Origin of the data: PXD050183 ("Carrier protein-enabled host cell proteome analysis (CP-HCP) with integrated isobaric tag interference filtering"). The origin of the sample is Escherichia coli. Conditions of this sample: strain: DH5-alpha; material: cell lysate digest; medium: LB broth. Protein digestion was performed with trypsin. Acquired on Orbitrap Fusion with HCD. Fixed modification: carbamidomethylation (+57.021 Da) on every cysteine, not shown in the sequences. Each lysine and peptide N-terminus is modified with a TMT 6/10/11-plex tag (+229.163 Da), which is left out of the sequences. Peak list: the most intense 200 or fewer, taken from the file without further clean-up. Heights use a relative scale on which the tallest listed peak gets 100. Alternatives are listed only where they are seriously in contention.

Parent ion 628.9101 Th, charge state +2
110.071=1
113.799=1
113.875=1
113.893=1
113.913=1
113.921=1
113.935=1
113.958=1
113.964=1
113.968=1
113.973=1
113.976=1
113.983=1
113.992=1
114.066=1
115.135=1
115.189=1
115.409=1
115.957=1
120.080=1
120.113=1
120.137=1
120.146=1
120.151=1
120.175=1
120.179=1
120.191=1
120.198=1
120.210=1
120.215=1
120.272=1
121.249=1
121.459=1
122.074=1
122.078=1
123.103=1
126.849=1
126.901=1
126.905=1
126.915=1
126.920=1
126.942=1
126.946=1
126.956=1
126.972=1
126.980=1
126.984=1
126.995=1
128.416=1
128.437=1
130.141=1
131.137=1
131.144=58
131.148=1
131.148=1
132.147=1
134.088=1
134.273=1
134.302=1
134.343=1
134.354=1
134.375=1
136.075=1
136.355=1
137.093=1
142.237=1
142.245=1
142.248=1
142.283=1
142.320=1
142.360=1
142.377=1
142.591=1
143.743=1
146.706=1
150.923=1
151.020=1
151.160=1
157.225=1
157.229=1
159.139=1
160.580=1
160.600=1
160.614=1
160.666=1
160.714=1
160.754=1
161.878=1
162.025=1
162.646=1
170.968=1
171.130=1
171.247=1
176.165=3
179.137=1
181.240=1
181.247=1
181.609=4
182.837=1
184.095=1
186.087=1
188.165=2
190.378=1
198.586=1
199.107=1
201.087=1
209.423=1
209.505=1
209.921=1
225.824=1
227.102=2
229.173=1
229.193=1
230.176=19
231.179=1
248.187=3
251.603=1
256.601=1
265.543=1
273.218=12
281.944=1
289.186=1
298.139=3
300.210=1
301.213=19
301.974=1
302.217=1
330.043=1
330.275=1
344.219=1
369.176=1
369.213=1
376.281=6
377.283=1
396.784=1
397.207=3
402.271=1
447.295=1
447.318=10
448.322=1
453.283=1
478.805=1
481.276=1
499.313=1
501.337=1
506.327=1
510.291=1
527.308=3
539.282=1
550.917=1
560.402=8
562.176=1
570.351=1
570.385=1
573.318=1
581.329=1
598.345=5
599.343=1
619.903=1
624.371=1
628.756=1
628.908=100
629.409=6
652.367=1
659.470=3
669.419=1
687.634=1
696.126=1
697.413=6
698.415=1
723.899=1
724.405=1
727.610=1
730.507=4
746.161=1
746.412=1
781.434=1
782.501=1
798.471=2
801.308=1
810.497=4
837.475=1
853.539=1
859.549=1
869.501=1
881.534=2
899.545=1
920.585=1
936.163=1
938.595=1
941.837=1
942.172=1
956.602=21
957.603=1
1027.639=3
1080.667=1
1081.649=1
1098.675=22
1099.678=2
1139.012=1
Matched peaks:
ion	m/z
y1+ +K	376.281
y2+ +A	447.318
y3+ +I	560.402
y4+ +V	659.470
y5+ +A	730.507
y6+ +E	859.549
y7+ +P	956.602
y7++	478.805
b1+ +A	301.213
b3+ +PE	527.308
b4+ +A	598.345
b5+ +V	697.413
b6+ +I	810.497
b7+ +A	881.534
y7-H2O+	938.595
a1+	273.218
a3+	499.313
a4+	570.351
a5+	669.419
a6+	782.501
a7+	853.539
p-H2O++	619.903
p++	628.908
internal-PE-CO	199.107
internal-EA	201.087
internal-PE	227.102
internal-PEA	298.139
internal-PEAVIA	581.329
reporter ion	130.141
reporter ion	131.137
reporter ion	131.144
reporter ion	131.148
reporter ion	131.148
reporter ion iso1	132.147
b1+ iso1	302.217
y1+ iso1	377.283
y2+ iso1	448.322
b4+ iso1	599.343
p++ iso1	629.409
b5+ iso1	698.415
y7+ iso1	957.603
Possible peptides:
  APEAVIAK: 99%
Molecular formula: C52[13C]8H103N11[15N]2O15; Monoisotopic mass: 1255.7906 Da; Precursor error: +12.0 ppm; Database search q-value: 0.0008; Taxon: Escherichia coli; Neutral mass: 1255.806 Da